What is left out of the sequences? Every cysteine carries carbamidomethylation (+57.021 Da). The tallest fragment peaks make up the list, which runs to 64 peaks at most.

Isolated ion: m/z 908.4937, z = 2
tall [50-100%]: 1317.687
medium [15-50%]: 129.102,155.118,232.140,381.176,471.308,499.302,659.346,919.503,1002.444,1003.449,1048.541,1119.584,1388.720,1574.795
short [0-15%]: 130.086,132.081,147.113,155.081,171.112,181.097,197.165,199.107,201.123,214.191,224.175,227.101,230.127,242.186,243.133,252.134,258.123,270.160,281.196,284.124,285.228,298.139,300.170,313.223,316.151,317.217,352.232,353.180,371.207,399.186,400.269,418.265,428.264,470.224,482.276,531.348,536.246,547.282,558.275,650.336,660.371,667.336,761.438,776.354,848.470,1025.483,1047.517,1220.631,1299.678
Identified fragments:
mz,ion
129.102,y1-H2O
130.086,y1-NH3
147.113,y1
171.112,internal-GL
181.097,internal-PT-H2O
199.107,internal-PT
214.191,a2
224.175,b2-H2O
230.127,internal-WA-CO
242.186,b2
243.133,internal-EL
258.123,internal-WA
300.170,internal-IW
317.217,y3
371.207,internal-IWA
399.186,internal-PTAE
400.269,a3
418.265,y4
428.264,b3
470.224,internal-PTAEA
471.308,a4
482.276,b4-NH3
499.302,b4
531.348,y5
650.336,y13-H2O²⁺
659.346,y13²⁺
761.438,y7
848.470,y8
919.503,y9
1048.541,y10
1119.584,y11
1220.631,y12
1299.678,y13-H2O
1317.687,y13
1388.720,y14
1574.795,y15
Ranked matches:
  KIWAPTAEASTELTGLK, probability 0.99
Monoisotopic mass: 1814.9778 Da
Matched intensity: 65%
Cleavages seen: 13 of 16
Species: Homo sapiens

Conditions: The sample material stems from Homo sapiens. Which fragmentation method? HCD.